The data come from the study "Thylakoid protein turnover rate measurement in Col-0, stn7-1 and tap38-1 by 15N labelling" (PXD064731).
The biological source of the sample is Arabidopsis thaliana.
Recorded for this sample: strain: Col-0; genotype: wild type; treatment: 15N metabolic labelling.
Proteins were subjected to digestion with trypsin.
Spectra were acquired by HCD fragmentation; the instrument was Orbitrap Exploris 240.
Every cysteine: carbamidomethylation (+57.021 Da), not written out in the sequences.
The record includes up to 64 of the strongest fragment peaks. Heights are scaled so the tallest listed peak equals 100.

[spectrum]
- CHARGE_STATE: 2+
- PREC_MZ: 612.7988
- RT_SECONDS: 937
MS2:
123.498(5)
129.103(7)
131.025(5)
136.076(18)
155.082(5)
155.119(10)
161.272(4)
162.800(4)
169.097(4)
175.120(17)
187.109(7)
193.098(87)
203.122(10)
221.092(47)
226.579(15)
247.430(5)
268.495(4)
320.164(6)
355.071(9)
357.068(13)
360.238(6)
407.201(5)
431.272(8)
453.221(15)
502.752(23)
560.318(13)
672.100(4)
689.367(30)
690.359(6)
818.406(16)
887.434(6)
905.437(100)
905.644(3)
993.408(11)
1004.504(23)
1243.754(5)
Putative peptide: GYVSEEEAGKR
Conf.: very high, 99%
Modifications: none
Molecular formula: C51H81N15O20
Calculated monoisotopic mass: 1223.5782 Da
Precursor mass error: +3.9 ppm
Share of listed intensity explained: 77%
Backbone bonds with an ion: 8 of 10
Precursor neutral mass: 1223.583 Da
Order not fixed by the main ion series: G1-Y2, G9-K10
Identified fragments: 136.076 = imm(Y); 169.097 = internal-VS-H2O; 175.120 = y(1); 187.109 = internal-VS; 193.098 = a(2); 221.092 = b(2); 320.164 = b(3); 360.238 = y(3); 431.272 = y(4); 453.221 = y(8)^2+; 502.752 = y(9)^2+; 560.318 = y(5); 689.367 = y(6); 818.406 = y(7); 887.434 = y(8)-H2O; 905.437 = y(8); 1004.504 = y(9)